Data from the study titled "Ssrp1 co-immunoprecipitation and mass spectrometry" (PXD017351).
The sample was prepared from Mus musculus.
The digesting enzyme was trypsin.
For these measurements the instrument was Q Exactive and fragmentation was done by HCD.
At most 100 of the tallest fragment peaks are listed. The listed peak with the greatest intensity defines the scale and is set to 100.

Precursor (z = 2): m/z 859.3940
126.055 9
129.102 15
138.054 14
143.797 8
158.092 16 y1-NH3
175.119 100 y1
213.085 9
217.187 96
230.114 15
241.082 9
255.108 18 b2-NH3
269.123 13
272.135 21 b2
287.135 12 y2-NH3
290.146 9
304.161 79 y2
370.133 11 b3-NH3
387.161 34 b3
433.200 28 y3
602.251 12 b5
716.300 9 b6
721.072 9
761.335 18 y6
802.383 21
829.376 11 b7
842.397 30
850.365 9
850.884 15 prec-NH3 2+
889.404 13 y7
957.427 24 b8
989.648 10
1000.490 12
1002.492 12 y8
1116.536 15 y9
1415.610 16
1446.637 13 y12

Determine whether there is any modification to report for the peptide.
None.

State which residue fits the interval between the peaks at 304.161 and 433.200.
The observed gap, 129.039, agrees with the residue mass of glutamate (E), 129.043.

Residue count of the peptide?
14 residues in total.

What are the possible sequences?
* DRDSQNLQAQEEER (near certain)

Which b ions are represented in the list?
b2, b3, b5, b6, b7 and b8.